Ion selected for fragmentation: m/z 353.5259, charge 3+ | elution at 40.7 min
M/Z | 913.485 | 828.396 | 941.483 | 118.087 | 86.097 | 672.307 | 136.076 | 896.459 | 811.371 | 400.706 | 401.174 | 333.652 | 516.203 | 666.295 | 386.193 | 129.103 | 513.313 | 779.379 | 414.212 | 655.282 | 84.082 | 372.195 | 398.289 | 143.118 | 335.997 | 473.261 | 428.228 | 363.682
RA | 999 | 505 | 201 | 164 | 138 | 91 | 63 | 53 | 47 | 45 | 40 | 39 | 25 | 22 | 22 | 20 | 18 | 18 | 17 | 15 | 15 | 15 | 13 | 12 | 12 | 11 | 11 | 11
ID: REDDRVGLV
How sure: secure, 99%
Modified residues: none | Chemical formula: C43H75N15O16 | Share of listed intensity explained: 86% | Bonds covered: 6 of 8 | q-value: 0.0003 | Source protein: Cation-independent mannose-6-phosphate receptor (IGF2R, P11717) | Neutral mass: 1057.556 Da | Residues whose order the peaks leave open: R1-D3
Marked peaks:
* 86.097 = immonium L/I
* 118.087 = y1
* 386.193 = b6++
* 401.174 = b3
* 428.228 = DRVG internal
* 516.203 = b4
* 655.282 = b5-NH3
* 672.307 = b5
* 811.371 = b7-NH3
* 828.396 = b7
* 913.485 = a8
* 941.483 = b8

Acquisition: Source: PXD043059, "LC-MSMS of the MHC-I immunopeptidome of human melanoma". Species: Homo sapiens. Sample conditions: extract: MHC class I immunoprecipitated peptides. Protease digestion: not performed. Note that the instrument was orbitrap.